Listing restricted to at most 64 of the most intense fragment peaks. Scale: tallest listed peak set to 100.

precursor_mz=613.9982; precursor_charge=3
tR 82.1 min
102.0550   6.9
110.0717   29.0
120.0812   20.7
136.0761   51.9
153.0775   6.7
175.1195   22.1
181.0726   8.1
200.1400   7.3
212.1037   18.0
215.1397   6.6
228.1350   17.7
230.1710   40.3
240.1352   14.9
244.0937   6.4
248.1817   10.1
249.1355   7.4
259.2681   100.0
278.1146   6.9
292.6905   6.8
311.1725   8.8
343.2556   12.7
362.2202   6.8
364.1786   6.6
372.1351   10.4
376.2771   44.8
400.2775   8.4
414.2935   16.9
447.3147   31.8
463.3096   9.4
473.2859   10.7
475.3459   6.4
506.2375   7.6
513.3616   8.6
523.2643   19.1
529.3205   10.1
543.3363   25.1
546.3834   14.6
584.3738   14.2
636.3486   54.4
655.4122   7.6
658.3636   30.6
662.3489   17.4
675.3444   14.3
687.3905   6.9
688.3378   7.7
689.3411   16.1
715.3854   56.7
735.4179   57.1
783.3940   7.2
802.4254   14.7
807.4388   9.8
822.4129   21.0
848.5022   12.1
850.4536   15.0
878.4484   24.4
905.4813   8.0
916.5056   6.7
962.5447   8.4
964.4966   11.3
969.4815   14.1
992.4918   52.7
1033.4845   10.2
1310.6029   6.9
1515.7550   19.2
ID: (tmt)-LAEN(deam)GYNIVINYAR (firm, 99%)
Mods: a TMT 6/10/11-plex tag on the N-terminus and deamidation on N4
Calculated mass: 1838.9730 Da
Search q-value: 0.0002
Protein: Enoyl-[acyl-carrier-protein] reductase [NADPH] FabL (fabL, P71079)
Protein positions: 24-37
Observed mass: 1838.973 Da
Stretches of unproven order: N11-A13
Fragment matches:
102.0550   6.9 E immonium
110.0717   29.0 none
120.0812   20.7 none
136.0761   51.9 Y immonium
153.0775   6.7 none
175.1195   22.1 y1
181.0726   8.1 none
200.1400   7.3 none
212.1037   18.0 none
215.1397   6.6 none
228.1350   17.7 none
230.1710   40.3 tag ion
240.1352   14.9 none
244.0937   6.4 none
248.1817   10.1 none
249.1355   7.4 none
259.2681   100.0 none
278.1146   6.9 none
292.6905   6.8 none
311.1725   8.8 none
343.2556   12.7 b1
362.2202   6.8 none
364.1786   6.6 none
372.1351   10.4 none
376.2771   44.8 none
400.2775   8.4 none
414.2935   16.9 b2
447.3147   31.8 none
463.3096   9.4 none
473.2859   10.7 none
475.3459   6.4 none
506.2375   7.6 y4-NH3
513.3616   8.6 none
523.2643   19.1 y4
529.3205   10.1 none
543.3363   25.1 b3
546.3834   14.6 none
584.3738   14.2 none
636.3486   54.4 y5
655.4122   7.6 none
658.3636   30.6 b4
662.3489   17.4 none
675.3444   14.3 none
687.3905   6.9 a5
688.3378   7.7 none
689.3411   16.1 none
715.3854   56.7 b5
735.4179   57.1 y6
783.3940   7.2 none
802.4254   14.7 none
807.4388   9.8 none
822.4129   21.0 none
848.5022   12.1 y7
850.4536   15.0 a6
878.4484   24.4 b6
905.4813   8.0 none
916.5056   6.7 none
962.5447   8.4 y8
964.4966   11.3 a7
969.4815   14.1 none
992.4918   52.7 b7
1033.4845   10.2 none
1310.6029   6.9 none
1515.7550   19.2 none

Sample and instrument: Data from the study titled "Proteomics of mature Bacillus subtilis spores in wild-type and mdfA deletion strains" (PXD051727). Sampled organism(s): Bacillus subtilis PY79. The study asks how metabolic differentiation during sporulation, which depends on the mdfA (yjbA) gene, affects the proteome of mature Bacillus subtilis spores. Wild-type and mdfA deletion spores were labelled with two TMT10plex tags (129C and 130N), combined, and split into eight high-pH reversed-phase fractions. The proteins underwent trypsin digestion. The instrument was Orbitrap Fusion.